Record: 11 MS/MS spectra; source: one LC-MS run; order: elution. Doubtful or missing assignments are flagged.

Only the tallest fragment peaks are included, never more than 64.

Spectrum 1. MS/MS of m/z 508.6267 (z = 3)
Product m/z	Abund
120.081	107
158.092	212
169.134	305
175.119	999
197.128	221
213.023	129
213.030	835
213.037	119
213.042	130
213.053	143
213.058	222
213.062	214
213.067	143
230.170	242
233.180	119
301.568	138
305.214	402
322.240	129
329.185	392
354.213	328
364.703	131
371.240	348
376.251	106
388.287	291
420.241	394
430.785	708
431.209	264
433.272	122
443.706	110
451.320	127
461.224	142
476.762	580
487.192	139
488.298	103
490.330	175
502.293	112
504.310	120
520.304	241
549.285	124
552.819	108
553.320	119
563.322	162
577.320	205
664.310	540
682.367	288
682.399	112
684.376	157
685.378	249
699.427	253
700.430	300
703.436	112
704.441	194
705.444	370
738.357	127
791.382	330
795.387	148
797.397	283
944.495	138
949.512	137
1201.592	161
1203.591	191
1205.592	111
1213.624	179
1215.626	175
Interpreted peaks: {"y1 +R": 175.119, "y3 +PV": 371.240, "y5^2 +GK(tmtpro)": 430.785, "y6^2 +D": 488.298, "y7^2 +E": 552.819, "b1 +(tmtpro)-D": 420.241, "b2 +E": 549.285, "b3 +D": 664.310, "b5^2 +GK(tmtpro)": 577.320, "y1-NH3": 158.092, "y3-NH3": 354.213, "cleaved tag": 305.214, "y7^2 M+1": 553.320}
Assignment: (tmtpro)-DEDGK(tmtpro)PVR (strong, 95%)
Modifications: a TMTpro tag on the N-terminus and a TMTpro tag on K5

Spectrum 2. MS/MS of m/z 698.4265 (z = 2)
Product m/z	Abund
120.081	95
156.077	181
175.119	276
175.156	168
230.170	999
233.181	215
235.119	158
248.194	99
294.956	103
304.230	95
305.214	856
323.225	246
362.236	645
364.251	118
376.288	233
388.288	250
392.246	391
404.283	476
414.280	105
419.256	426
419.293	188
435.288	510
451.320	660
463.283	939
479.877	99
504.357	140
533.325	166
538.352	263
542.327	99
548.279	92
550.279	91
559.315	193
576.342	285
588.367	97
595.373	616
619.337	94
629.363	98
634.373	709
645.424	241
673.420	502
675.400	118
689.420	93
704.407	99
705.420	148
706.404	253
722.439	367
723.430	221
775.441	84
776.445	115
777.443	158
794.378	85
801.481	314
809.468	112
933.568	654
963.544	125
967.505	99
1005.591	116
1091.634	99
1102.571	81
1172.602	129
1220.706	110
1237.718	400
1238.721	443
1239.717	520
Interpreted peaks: {"y1 +K(tmtpro)": 451.320, "y2 +S": 538.352, "y3 +G": 595.373, "y4 +Q": 723.430, "y6 +PI": 933.568, "b1 +(tmtpro)-G": 362.236, "b2 +T": 463.283, "b4 +PI": 673.420, "b5 +Q": 801.481, "y4-H2O": 705.420, "y4-NH3": 706.404, "b3-H2O": 542.327, "a2": 435.288, "a4": 645.424, "prec-H2O^2": 689.420, "cleaved tag": 305.214}
Assignment: (tmtpro)-GTPIQGSK(tmtpro) (strong, 90%)
Modifications: a TMTpro tag on the N-terminus and a TMTpro tag on K8

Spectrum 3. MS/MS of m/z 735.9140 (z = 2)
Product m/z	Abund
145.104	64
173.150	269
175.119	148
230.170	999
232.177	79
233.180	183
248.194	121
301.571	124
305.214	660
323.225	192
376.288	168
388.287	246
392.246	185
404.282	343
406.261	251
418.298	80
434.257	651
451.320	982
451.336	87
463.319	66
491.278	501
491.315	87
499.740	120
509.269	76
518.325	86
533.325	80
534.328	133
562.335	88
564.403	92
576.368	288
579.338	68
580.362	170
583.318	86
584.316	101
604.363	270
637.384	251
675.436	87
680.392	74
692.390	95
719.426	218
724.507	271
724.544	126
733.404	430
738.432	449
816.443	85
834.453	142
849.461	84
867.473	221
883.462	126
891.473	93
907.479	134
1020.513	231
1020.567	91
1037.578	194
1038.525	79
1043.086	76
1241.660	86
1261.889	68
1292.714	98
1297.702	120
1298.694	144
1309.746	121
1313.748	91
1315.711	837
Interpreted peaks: {"y1 +K(tmtpro)": 451.320, "y2 +E": 580.362, "y3 +G": 637.384, "y4 +T": 738.432, "y5 +E": 867.473, "y7 +GI": 1037.578, "b1 +(tmtpro)-E": 434.257, "b2 +G": 491.278, "b3 +I": 604.363, "b4 +E": 733.404, "b5 +T": 834.453, "b6 +G": 891.473, "b7 +E": 1020.513, "y5-H2O": 849.461, "b5-H2O": 816.443, "a1": 406.261, "a3": 576.368, "cleaved tag": 305.214}
Assignment: (tmtpro)-EGIETGEK(tmtpro) (strong, 90%)
Modifications: a TMTpro tag on the N-terminus and a TMTpro tag on K8 | Species: Rattus norvegicus

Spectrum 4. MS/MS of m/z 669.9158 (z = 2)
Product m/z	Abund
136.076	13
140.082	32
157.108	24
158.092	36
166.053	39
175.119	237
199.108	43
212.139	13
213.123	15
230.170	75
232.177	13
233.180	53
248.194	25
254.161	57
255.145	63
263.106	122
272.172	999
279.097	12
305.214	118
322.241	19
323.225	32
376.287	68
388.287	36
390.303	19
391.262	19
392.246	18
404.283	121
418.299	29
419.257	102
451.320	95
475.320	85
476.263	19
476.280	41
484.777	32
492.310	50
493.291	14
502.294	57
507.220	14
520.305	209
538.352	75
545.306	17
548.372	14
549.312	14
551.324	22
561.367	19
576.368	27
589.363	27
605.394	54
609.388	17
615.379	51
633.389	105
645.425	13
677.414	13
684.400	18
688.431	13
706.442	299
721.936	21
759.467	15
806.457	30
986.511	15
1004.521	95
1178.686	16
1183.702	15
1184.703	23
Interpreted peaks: {"y1 +K(tmtpro)": 451.320, "y2 +S": 538.352, "y3 +A": 609.388, "y4 +P": 706.442, "b1 +(tmtpro)-N": 419.257, "b2 +T": 520.305, "b3 +I": 633.389, "y4-H2O": 688.431, "b2-H2O": 502.294, "b3-H2O": 615.379, "a1": 391.262, "a2": 492.310, "a3": 605.394, "cleaved tag": 305.214}
Assignment: (tmtpro)-NTIPASK(tmtpro) (strong, 85%); alternatively another sequence or form (very weak, 15%)
Modifications: a TMTpro tag on the N-terminus and a TMTpro tag on K7

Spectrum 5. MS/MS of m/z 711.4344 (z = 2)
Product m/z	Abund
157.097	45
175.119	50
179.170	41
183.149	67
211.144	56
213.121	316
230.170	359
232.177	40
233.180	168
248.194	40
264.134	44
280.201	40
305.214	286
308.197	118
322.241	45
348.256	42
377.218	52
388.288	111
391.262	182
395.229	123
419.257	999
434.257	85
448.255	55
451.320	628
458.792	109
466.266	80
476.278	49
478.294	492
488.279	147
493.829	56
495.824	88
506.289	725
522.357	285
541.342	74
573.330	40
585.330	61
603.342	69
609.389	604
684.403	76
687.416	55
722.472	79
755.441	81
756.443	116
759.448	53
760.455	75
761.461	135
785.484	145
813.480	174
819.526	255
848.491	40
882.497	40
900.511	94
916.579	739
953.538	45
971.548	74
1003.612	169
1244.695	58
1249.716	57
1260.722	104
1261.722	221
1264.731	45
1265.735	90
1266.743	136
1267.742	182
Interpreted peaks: {"y1 +K(tmtpro)": 451.320, "y2 +A": 522.357, "y3 +S": 609.389, "y4 +I": 722.472, "y5 +P": 819.526, "y6 +P": 916.579, "y6^2": 458.792, "y7 +S": 1003.612, "b1 +(tmtpro)-N": 419.257, "b2 +S": 506.289, "b3 +P": 603.342, "b5 +PI": 813.480, "b6 +S": 900.511, "b7 +A": 971.548, "b2-H2O": 488.279, "b3-H2O": 585.330, "b6-H2O": 882.497, "b7-H2O": 953.538, "a1": 391.262, "a2": 478.294, "a5": 785.484, "int(PI-CO)": 183.149, "int(PI)": 211.144, "int(PPI)": 308.197, "int(SPPI)": 395.229, "int(PPISA)": 466.266, "cleaved tag": 305.214}
Assignment: (tmtpro)-NSPPISAK(tmtpro) (very strong, 99%)
Modifications: a TMTpro tag on the N-terminus and a TMTpro tag on K8

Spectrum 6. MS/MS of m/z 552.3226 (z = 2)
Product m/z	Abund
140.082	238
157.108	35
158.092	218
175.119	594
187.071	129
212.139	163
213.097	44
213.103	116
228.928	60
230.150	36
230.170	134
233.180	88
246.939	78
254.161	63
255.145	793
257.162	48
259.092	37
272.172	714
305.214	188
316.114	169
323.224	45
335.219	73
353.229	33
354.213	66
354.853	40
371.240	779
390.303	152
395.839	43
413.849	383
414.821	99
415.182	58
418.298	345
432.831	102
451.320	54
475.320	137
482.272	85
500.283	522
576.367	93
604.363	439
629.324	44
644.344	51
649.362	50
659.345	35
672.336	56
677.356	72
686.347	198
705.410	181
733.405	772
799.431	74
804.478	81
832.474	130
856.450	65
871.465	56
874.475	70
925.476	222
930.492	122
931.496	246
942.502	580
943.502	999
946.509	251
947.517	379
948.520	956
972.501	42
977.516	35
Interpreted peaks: {"y1 +R": 175.119, "y2 +P": 272.172, "y4 +ID": 500.283, "y5 +E": 629.324, "y6 +G": 686.347, "b1 +(tmtpro)-L": 418.298, "b2 +G": 475.320, "b3 +E": 604.363, "b5 +ID": 832.474, "y1-H2O": 157.108, "y1-NH3": 158.092, "y2-H2O": 254.161, "y2-NH3": 255.145, "y4-H2O": 482.272, "a1": 390.303, "a3": 576.367, "a5": 804.478, "int(GEID)": 415.182, "cleaved tag": 305.214}
Assignment: (tmtpro)-LGEIDPR (weak, 55%); alternatively another sequence or form (weak, 45%)

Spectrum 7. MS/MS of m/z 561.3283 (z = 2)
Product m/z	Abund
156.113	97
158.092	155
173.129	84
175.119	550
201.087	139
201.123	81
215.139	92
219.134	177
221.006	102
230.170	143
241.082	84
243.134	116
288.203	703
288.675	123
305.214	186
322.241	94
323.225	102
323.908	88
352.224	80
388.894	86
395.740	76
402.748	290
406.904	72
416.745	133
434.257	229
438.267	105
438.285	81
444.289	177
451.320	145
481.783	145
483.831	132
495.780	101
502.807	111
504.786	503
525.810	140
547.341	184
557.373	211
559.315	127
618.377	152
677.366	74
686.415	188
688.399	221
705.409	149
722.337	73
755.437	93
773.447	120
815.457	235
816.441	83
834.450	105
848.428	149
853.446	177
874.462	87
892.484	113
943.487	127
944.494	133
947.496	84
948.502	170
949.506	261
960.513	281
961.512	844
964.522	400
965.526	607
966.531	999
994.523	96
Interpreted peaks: {"y1 +R": 175.119, "y2 +L": 288.203, "y6": 688.399, "b1 +(tmtpro)-E": 434.257, "b2 +L": 547.341, "b3 +A": 618.377, "b4 +S": 705.409, "b5 +E": 834.450, "y1-NH3": 158.092, "b5-H2O": 816.441, "cleaved tag": 305.214}
Assignment: (tmtpro)-ELASELR (moderate, 80%); alternatively another sequence or form (very weak, 20%)

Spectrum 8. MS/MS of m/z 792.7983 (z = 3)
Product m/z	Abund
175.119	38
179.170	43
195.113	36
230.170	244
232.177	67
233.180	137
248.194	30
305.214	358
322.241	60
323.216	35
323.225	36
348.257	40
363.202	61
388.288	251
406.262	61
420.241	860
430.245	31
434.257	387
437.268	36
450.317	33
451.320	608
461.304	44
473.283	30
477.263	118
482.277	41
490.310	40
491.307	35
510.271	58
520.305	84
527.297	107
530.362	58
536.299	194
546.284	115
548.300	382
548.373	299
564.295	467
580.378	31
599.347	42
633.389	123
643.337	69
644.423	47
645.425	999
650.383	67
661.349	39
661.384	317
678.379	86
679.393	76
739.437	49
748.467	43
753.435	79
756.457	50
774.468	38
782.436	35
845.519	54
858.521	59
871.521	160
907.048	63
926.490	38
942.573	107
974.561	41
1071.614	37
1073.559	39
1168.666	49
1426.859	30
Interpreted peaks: {"y1 +K(tmtpro)": 451.320, "y2 +P": 548.373, "y3 +P": 645.425, "y3^2": 323.216, "y4 +E": 774.468, "y5 +P": 871.521, "y10^2": 858.521, "y11^2 +P": 907.048, "b1 +(tmtpro)-D": 420.241, "b2 +G": 477.263, "b3 +S": 564.295, "b4 +P": 661.349, "b7 +PPA": 926.490, "b8 +F": 1073.559, "b9^2 +K(tmtpro)": 753.435, "y2-H2O": 530.362, "y4-H2O": 756.457, "b3-H2O": 546.284, "b4-H2O": 643.337, "a3": 536.299, "int(PP)": 195.113, "int(PPPA)": 363.202, "int(PPPAF)": 510.271, "int(FK(tmtpro))": 580.378, "int(PAFK(tmtpro))": 748.467, "int(PPAFK(tmtpro))": 845.519, "int(PPPAFK(tmtpro))": 942.573, "int(PAFK(tmtpro)PE)": 974.561, "cleaved tag": 305.214}
Assignment: (tmtpro)-DGSPPPAFK(tmtpro)PEPPK(tmtpro) (very strong, 99%)
Modifications: a TMTpro tag on the N-terminus, a TMTpro tag on K9 and a TMTpro tag on K14

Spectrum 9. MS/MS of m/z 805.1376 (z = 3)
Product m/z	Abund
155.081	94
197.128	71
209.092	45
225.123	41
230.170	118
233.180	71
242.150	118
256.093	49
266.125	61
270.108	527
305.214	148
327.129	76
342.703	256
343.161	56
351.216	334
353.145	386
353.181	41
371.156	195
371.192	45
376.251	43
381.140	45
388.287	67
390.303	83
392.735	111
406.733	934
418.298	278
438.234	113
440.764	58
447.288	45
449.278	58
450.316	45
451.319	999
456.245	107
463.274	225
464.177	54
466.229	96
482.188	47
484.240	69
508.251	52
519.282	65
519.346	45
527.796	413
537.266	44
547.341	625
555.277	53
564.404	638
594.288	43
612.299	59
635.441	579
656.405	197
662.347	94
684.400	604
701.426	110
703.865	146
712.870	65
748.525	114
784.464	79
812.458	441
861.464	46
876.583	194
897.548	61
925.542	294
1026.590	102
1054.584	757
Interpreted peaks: {"y1 +K(tmtpro)": 451.319, "y2 +L": 564.404, "y3 +A": 635.441, "y4 +L": 748.525, "y6 +AG": 876.583, "b1 +(tmtpro)-L": 418.298, "b2 +E": 547.341, "b3 +H": 684.400, "b3^2": 342.703, "b4 +Q": 812.458, "b4^2": 406.733, "b5 +L": 925.542, "b5^2": 463.274, "b6 +E": 1054.584, "b6^2": 527.796, "b9^2 +PGD": 662.347, "b10^2 +T": 712.870, "b6-NH3^2": 519.282, "b10-H2O^2": 703.865, "a1": 390.303, "a2": 519.346, "a3": 656.405, "a4": 784.464, "a5": 897.548, "a6": 1026.590, "int(PG)": 155.081, "int(QL)": 242.150, "int(HQ)": 266.125, "int(PGD)": 270.108, "int(QLE-H2O)": 353.181, "int(PGDT)": 371.156, "int(QLE)": 371.192, "int(PGDTL)": 484.240, "int(EHQL)": 508.251, "int(PGDTLA)": 555.277, "cleaved tag": 305.214}
Assignment: (tmtpro)-LEHQLEPGDTLAGLALK(tmtpro) (very strong, 99%)
Modifications: a TMTpro tag on the N-terminus and a TMTpro tag on K17 | Species: Rattus norvegicus

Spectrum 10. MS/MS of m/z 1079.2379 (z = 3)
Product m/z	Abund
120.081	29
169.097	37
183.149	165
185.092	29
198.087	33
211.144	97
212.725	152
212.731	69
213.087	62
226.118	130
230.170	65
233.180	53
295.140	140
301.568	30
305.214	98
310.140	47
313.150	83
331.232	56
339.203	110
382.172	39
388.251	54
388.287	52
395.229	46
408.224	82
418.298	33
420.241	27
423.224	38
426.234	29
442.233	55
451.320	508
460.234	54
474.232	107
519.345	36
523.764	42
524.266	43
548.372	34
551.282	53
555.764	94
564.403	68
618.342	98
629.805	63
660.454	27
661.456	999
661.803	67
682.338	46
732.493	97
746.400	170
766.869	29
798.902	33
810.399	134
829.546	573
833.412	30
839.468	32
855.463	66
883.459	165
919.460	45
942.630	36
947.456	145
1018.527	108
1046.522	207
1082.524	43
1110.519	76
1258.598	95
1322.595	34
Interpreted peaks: {"y1 +K(tmtpro)": 451.320, "y2 +L": 564.403, "y3 +P": 661.456, "y3^2": 331.232, "y4 +A": 732.493, "y5 +P": 829.546, "y6 +I": 942.630, "b3 +(tmtpro)-M(ox)TE": 682.338, "b4 +Q": 810.399, "b5 +H": 947.456, "b5^2": 474.232, "b6 +Y": 1110.519, "b6^2": 555.764, "b8 +PD": 1322.595, "b8^2": 661.803, "b10^2 +PI": 766.869, "b3-CH4SO": 618.342, "b4-CH4SO": 746.400, "b5-CH4SO": 883.459, "b6-CH4SO": 1046.522, "b8-CH4SO": 1258.598, "a5": 919.460, "a6": 1082.524, "int(PA)": 169.097, "int(PI-CO)": 183.149, "int(SP)": 185.092, "int(PI)": 211.144, "int(PD)": 213.087, "int(PQ)": 226.118, "int(SPQ-H2O)": 295.140, "int(PDP)": 310.140, "int(SPQ)": 313.150, "int(PIQ)": 339.203, "int(PDPI)": 423.224, "int(PIQS)": 426.234, "int(PDPIQ)": 551.282, "immonium F": 120.081, "cleaved tag": 305.214}
Assignment: (tmtpro)-M(ox)TEQHYPDPIQSFSPQSIPAPLK(tmtpro) (very strong, 99%)
Modifications: a TMTpro tag on the N-terminus, oxidation on M1 and a TMTpro tag on K23 | Species: Rattus norvegicus

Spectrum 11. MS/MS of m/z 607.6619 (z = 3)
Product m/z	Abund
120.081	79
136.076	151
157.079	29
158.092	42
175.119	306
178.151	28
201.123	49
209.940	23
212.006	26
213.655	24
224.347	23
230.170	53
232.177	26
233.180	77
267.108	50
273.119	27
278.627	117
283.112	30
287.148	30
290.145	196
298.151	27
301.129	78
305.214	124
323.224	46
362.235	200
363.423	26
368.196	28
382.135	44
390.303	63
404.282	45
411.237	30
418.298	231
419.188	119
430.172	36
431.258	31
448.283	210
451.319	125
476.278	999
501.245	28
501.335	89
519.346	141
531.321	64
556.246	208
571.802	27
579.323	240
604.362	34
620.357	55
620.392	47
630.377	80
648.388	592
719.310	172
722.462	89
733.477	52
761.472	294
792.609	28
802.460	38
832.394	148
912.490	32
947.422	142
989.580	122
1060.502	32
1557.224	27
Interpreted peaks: {"y1 +R": 175.119, "y2 +D": 290.145, "y3 +E": 419.188, "y4 +H": 556.246, "y4^2": 278.627, "y5 +Y": 719.310, "y6 +L": 832.394, "y7 +D": 947.422, "y8 +L": 1060.502, "b1 +(tmtpro)-L": 418.298, "b2 +T": 519.346, "b3 +E": 648.388, "b4 +L": 761.472, "b6 +LD": 989.580, "y1-NH3": 158.092, "y2-NH3": 273.119, "b2-H2O": 501.335, "b3-H2O": 630.377, "a1": 390.303, "a3": 620.392, "a4": 733.477, "int(HE)": 267.108, "int(YH)": 301.129, "int(HED)": 382.135, "int(YHE)": 430.172, "immonium Y": 136.076, "cleaved tag": 305.214}
Assignment: (tmtpro)-LTELLDLYHEDR (very strong, 99%)
Modifications: a TMTpro tag on the N-terminus

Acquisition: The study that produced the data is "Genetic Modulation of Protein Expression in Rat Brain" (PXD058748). Taxonomy: Rattus norvegicus. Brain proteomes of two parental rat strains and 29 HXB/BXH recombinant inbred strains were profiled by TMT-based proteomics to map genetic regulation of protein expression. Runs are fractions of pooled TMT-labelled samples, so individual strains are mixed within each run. Digest: trypsin. The spectra come from Orbitrap Fusion, and fragmentation was by HCD.